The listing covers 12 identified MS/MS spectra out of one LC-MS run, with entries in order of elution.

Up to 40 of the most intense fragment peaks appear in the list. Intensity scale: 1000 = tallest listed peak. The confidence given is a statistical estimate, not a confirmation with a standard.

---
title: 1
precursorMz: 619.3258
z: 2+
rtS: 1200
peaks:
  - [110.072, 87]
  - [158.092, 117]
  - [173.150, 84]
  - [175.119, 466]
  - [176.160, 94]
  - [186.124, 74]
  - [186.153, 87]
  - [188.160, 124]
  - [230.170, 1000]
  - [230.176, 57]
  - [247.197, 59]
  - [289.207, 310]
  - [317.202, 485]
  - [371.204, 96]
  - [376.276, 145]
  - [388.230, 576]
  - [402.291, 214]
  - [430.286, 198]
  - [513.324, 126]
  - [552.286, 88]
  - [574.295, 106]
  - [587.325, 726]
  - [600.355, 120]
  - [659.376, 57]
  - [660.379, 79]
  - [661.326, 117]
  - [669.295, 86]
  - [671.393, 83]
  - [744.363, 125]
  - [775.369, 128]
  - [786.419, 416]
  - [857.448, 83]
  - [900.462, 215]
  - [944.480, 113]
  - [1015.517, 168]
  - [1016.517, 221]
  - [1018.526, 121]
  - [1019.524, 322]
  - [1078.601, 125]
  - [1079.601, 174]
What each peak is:
y1-NH3	158.092
y1	175.119
intact tag	230.170
a1	289.207
b1	317.202
y3-NH3	371.204
y3	388.230
a2	402.291
b2	430.286
b3-CH4SO	513.324
y5	574.295
parent-CH4SO++	587.325
b4-CH4SO	600.355
y6	661.326
b5-CH4SO	671.393
y7-CH4SO	744.363
b6-CH4SO	786.419
y8-CH4SO	857.448
b7-CH4SO	900.462
Peptide matches:
  [TMT6plex]-SLM[Oxidation]SADNVR (firm, 99%)
Chemical formula: C47[13C]4H89N14[15N]O18S
Monoisotopic mass: 1236.6335 Da
From protein: ATP-dependent RNA helicase DHX15 (DHX15, O43143)
Protein positions: 653-661

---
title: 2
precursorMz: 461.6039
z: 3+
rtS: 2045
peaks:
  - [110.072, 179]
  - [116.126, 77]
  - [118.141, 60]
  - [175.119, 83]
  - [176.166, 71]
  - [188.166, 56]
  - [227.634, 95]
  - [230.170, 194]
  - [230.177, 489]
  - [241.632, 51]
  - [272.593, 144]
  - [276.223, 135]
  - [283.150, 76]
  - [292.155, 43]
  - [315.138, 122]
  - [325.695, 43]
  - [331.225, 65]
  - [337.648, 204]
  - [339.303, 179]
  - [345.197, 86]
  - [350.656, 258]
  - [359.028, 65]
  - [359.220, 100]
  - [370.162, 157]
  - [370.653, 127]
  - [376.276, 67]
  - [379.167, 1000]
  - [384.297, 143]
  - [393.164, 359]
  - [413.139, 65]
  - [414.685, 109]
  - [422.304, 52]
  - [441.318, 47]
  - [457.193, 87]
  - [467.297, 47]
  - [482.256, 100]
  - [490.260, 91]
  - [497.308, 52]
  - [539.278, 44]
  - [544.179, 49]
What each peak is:
immonium H	110.072
y1	175.119
intact tag	230.170
b2++	241.632
b3-H2O++	283.150
b3++	292.155
b1	345.197
b2	482.256
Peptide matches:
  [TMT6plex]-DHTLVQTIAR (good, 90%)
Chemical formula: C57[13C]4H104N17[15N]O18
Monoisotopic mass: 1381.7881 Da
From protein: Ribosomal RNA processing protein 1 homolog B (RRP1B, Q14684)
Protein positions: 205-214

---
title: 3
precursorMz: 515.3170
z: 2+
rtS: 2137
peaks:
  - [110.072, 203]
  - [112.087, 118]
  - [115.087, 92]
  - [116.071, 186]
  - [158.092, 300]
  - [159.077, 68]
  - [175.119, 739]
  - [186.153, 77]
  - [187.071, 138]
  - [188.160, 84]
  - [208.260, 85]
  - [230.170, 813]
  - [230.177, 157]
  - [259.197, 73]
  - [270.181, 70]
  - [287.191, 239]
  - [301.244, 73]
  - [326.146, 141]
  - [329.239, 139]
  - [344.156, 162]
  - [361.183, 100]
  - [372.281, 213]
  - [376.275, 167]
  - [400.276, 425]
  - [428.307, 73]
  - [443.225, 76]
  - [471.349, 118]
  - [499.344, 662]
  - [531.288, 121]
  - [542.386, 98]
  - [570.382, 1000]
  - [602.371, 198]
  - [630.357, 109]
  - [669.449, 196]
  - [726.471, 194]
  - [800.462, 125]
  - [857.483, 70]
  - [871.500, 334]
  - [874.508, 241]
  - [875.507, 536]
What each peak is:
immonium R-NH3	112.087
y1-NH3	158.092
GE-CO internal	159.077
y1	175.119
GE internal	187.071
intact tag	230.170
a1	259.197
VAV internal	270.181
b1	287.191
y3-NH3	344.156
y3	361.183
a2	372.281
b2	400.276
y4-NH3	443.225
a3	471.349
b3	499.344
y5	531.288
a4	542.386
b4	570.382
y6	630.357
b5	669.449
b6	726.471
Peptide matches:
  [TMT6plex]-GLVAVGER (firm, 99%)
Chemical formula: C42[13C]4H81N12[15N]O13
Monoisotopic mass: 1028.6181 Da
From protein: Protein SON (SON, P18583)
Protein positions: 2345-2352

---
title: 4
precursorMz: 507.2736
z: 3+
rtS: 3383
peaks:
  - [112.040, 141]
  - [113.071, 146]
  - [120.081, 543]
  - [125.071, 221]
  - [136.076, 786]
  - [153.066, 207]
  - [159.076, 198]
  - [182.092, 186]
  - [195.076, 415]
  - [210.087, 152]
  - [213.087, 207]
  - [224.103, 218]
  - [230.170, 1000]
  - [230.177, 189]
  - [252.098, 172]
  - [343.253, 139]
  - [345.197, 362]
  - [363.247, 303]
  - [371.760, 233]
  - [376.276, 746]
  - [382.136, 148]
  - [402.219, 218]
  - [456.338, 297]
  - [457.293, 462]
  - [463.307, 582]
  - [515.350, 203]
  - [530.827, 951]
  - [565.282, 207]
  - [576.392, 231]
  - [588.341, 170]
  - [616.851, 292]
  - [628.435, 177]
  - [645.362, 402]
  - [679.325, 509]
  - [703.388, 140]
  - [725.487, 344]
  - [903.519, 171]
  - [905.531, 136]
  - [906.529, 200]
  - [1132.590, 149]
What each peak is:
immonium F	120.081
TG internal	159.076
b2-H2O	213.087
intact tag	230.170
y4-NH3++	363.247
y4++	371.760
y1	376.276
y6++	457.293
y2-NH3	515.350
y7++	530.827
y8++	588.341
y9++	616.851
y3-NH3	628.435
y10++	645.362
y4-NH3	725.487
Peptide matches:
  [Acetyl]-STGGDFGNPLRK[TMT6plex] (firm, 99%)
Chemical formula: C63[13C]4H107N18[15N]O21
Monoisotopic mass: 1518.7993 Da
From protein: Ras-related protein Rab-6A (RAB6A, P20340)
Protein positions: 2-13

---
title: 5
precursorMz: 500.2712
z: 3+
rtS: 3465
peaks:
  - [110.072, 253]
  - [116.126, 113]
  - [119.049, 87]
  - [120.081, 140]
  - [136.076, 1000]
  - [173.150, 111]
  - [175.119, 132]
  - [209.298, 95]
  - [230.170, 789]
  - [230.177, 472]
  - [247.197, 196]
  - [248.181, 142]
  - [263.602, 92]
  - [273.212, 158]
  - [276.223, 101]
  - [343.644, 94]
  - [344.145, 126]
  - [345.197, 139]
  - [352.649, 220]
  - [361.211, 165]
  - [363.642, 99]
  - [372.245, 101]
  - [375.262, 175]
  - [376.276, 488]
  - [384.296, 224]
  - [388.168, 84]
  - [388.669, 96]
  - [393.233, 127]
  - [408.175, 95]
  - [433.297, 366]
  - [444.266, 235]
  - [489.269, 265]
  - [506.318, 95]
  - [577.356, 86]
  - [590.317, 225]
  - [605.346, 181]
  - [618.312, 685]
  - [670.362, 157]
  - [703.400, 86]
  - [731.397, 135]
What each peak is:
immonium Y	136.076
intact tag	230.170
b1	361.211
y1	376.276
y2	433.297
b2	489.269
a3	590.317
y4	605.346
b3	618.312
a4	703.400
b4	731.397
Peptide matches:
  [TMT6plex]-MQELYGDGK[TMT6plex] (firm, 99%)
Chemical formula: C60[13C]8H109N13[15N]2O20S
Monoisotopic mass: 1497.7903 Da
From protein: 17S U2 SnRNP complex component HTATSF1 (HTATSF1, O43719)
Protein positions: 18-26

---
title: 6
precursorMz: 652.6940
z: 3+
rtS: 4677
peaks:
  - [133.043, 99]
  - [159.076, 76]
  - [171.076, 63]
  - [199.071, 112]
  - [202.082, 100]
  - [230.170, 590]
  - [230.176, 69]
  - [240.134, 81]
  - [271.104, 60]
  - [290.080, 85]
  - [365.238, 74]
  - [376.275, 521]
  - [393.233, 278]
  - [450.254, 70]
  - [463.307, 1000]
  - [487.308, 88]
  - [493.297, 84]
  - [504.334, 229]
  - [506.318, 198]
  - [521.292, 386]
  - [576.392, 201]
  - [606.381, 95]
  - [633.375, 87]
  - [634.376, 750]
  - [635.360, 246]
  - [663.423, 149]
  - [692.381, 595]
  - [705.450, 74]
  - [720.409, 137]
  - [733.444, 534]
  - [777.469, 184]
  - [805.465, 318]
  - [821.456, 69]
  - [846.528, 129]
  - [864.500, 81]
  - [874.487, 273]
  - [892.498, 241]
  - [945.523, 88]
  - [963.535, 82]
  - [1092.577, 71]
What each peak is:
SA internal	159.076
SN internal	202.082
intact tag	230.170
a1	365.238
y1	376.275
b1	393.233
y2	463.307
b2	506.318
y3	576.392
b3	635.360
y4	663.423
b4	692.381
y5	777.469
b5	805.465
y6	864.500
b6-H2O	874.487
b6	892.498
b7-H2O	945.523
b7	963.535
b8	1092.577
Peptide matches:
  [TMT6plex]-YIEGLSAESNSISK[TMT6plex] (firm, 99%)
Chemical formula: C80[13C]8H144N18[15N]2O29
Monoisotopic mass: 1955.0617 Da
From protein: Protein polybromo-1 (PBRM1, Q86U86)
Protein positions: 1613-1626
Further peaks fit a co-eluting peptide: [TMT6plex]-YGALVIC[Carbamidomethyl]ETSEQK[TMT6plex], charge 3, m/z 652.69; its peaks: b2 450.254, y2 504.334, b3 521.292, y3 633.375, b4 634.376, y4 720.409, b5 733.444, y5 821.456, b6 846.528

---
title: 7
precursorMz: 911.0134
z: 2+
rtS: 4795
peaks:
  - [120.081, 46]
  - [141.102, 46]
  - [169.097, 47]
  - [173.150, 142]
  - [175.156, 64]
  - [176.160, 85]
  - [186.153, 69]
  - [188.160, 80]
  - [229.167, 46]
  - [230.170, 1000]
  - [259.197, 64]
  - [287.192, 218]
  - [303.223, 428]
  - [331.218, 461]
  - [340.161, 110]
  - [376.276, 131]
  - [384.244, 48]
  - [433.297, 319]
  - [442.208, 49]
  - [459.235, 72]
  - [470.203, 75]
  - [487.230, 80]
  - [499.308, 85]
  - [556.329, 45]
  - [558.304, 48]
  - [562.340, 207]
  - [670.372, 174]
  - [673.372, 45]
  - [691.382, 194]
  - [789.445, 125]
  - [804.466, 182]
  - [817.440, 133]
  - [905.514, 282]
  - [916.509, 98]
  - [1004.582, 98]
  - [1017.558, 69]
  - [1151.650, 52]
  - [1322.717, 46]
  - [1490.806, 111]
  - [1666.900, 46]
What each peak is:
immonium F	120.081
PA-CO internal	141.102
PA internal	169.097
intact tag	230.170
a1	303.223
b1	331.218
PAGN internal	340.161
y1	376.276
y2	433.297
PAGNF internal	487.230
b3	499.308
b4	556.329
y3	562.340
b5	670.372
y4-H2O	673.372
y4	691.382
a6	789.445
y5	804.466
b6	817.440
y6	905.514
b7	916.509
y7	1004.582
b8	1017.558
y8	1151.650
y10	1322.717
y12	1490.806
Peptide matches:
  [TMT6plex]-TPAGNFVTLEEGK[TMT6plex] (firm, 99%)
Chemical formula: C76[13C]8H135N17[15N]2O25
Monoisotopic mass: 1820.0086 Da
From protein: Nicotinamide phosphoribosyltransferase (NAMPT, P43490)
Protein positions: 435-447

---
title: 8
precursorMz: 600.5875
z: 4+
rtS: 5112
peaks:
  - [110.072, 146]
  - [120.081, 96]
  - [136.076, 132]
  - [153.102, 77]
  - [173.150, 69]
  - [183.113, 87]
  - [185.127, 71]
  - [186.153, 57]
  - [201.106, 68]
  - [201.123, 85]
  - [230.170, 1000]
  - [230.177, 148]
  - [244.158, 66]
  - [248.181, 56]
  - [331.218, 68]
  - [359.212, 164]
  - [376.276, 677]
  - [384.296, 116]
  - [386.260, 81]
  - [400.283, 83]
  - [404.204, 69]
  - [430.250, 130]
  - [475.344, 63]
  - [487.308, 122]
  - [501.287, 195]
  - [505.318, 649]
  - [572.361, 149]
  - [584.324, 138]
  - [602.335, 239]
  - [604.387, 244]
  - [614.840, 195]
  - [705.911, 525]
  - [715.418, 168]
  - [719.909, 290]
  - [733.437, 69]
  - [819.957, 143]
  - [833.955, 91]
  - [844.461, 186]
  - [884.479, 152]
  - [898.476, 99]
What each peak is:
intact tag	230.170
y2-H2O++	244.158
a1	331.218
b1	359.212
y1	376.276
b2	430.250
y2-H2O	487.308
b3	501.287
y2	505.318
b4-H2O	584.324
b4	602.335
y3	604.387
b9++	614.840
b5	715.418
b11++	719.909
b13++	833.955
b6	844.461
b14++	898.476
Peptide matches:
  [TMT6plex]-EAATLEVERPLPMEVEK[TMT6plex] (firm, 99%)
Chemical formula: C100[13C]8H181N23[15N]2O33S
Monoisotopic mass: 2398.3183 Da
From protein: Hepatoma-derived growth factor (HDGF, P51858)
Protein positions: 181-197

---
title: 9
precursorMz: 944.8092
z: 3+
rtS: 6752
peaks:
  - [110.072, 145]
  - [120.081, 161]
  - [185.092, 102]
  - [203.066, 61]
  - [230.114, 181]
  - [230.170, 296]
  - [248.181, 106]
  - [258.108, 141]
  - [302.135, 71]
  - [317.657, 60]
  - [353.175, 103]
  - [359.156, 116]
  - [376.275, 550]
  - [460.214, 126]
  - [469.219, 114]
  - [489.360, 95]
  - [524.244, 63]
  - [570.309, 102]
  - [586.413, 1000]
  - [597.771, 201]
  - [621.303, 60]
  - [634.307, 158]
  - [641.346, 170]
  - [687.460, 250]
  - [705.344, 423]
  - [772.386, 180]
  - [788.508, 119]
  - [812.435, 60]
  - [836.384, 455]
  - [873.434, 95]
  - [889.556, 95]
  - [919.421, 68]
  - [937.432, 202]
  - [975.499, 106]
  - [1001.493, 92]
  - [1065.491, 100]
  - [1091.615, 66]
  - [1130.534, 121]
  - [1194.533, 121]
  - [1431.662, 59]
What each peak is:
immonium F	120.081
SD internal	203.066
TQ internal	230.114
intact tag	230.170
QE internal	258.108
VSD internal	302.135
TQE internal	359.156
y1	376.275
y2	489.360
b3-CH4SO	570.309
y3	586.413
b3	634.307
b4-CH4SO	641.346
y4	687.460
b4	705.344
b5-CH4SO	772.386
y5	788.508
b5	836.384
b6-CH4SO	873.434
y6	889.556
b6-H2O	919.421
b6	937.432
b7-CH4SO	1001.493
b7	1065.491
y8	1091.615
b8-CH4SO	1130.534
b8	1194.533
b11-CH4SO	1431.662
Peptide matches:
  [TMT6plex]-M[Oxidation]QEAMTQEVSDVFSDTTTPIK[TMT6plex] (firm, 99%)
Chemical formula: C115[13C]8H200N26[15N]2O43S2
Monoisotopic mass: 2831.3975 Da
From protein: Vinculin (VCL, P18206)
Protein positions: 587-607

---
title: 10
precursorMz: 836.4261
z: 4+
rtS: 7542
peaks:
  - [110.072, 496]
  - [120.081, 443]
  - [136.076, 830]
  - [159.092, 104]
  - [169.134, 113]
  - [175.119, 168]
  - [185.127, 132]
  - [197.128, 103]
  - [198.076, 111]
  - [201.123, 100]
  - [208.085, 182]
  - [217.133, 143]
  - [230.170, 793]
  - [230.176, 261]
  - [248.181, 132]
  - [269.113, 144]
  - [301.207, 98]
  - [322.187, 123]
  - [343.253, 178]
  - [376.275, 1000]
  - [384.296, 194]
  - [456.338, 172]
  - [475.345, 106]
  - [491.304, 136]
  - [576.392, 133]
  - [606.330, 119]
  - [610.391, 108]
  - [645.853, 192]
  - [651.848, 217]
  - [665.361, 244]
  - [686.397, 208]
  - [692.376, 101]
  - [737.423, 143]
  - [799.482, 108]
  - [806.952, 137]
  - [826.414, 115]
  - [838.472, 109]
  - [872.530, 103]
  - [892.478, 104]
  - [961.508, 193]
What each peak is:
immonium F	120.081
immonium Y	136.076
intact tag	230.170
b1	301.207
y1	376.275
y2	491.304
y3	606.330
b9++	651.848
b4	692.376
y5	826.414
b14++	961.508
Peptide matches:
  [TMT6plex]-AIYDIERPDLITYEPFYTSGYDDK[TMT6plex] (good, 90%)
Chemical formula: C149[13C]8H230N30[15N]2O48
Monoisotopic mass: 3341.6749 Da
From protein: Actin-binding LIM protein 1 (ABLIM1, O14639)
Protein positions: 394-417

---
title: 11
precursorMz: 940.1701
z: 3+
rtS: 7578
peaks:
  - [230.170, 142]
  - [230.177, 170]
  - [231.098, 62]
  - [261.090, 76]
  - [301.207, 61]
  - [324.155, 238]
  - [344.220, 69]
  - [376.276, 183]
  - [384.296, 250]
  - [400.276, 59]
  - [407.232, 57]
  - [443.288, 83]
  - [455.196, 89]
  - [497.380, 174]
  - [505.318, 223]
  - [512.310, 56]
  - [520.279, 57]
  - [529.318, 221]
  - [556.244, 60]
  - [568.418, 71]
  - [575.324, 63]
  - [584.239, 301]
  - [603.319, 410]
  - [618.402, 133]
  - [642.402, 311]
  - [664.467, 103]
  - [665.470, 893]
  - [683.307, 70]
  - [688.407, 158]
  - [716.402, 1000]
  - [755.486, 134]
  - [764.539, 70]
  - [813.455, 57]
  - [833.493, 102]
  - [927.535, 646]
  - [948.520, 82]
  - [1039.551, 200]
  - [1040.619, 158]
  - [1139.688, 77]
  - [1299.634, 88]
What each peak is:
intact tag	230.170
b1	301.207
y1	376.276
b2	400.276
y2	505.318
b3	529.318
y3	618.402
b4	642.402
b5	755.486
y5	833.493
b7	927.535
y6	948.520
b8	1040.619
b9	1139.688
Peptide matches:
  [TMT6plex]-AVELLGDIVQNC[Carbamidomethyl]SLEDSQIEK[TMT6plex] (firm, 99%)
Chemical formula: C115[13C]8H206N28[15N]2O42S
Monoisotopic mass: 2817.4836 Da
From protein: Cytochrome b-c1 complex subunit 1, mitochondrial (UQCRC1, P31930)
Protein positions: 143-163

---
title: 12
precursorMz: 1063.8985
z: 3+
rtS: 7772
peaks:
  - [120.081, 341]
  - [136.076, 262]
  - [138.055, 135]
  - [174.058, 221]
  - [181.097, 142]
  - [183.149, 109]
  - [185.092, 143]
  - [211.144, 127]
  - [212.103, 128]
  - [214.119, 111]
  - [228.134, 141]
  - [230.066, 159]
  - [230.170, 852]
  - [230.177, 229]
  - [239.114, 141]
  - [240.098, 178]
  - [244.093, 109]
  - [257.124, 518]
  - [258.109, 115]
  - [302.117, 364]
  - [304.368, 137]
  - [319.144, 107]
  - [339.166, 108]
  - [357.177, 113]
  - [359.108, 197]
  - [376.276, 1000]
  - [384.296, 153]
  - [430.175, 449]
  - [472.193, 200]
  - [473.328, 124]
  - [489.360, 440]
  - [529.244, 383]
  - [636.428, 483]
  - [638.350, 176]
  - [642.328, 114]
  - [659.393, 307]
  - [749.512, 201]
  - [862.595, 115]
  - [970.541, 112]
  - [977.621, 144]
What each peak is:
immonium F	120.081
b1	174.058
LP-CO internal	183.149
PS internal	185.092
LP internal	211.144
QV internal	228.134
intact tag	230.170
GAE-H2O internal	240.098
EN internal	244.093
QQ internal	257.124
GAE internal	258.109
b2	302.117
LEN-H2O internal	339.166
LEN internal	357.177
y1	376.276
b3	430.175
y2	489.360
b4	529.244
y3	636.428
b5	642.328
y4	749.512
y5	862.595
y6	977.621
Peptide matches:
  [Acetyl]-MQQVLENLTELPSSTGAEEIDLIFLK[TMT6plex] (good, 90%)
Chemical formula: C139[13C]4H234N31[15N]O47S
Monoisotopic mass: 3188.6729 Da
From protein: Protein PALS2 (PALS2, Q9NZW5)
Protein positions: 1-26

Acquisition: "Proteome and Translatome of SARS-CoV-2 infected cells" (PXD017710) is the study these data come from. Taxon: Homo sapiens. Conditions of this sample: run type: fraction series; material: cells; fraction: 4. Proteolytic enzyme: trypsin. Run on Q Exactive HF, fragmented with HCD.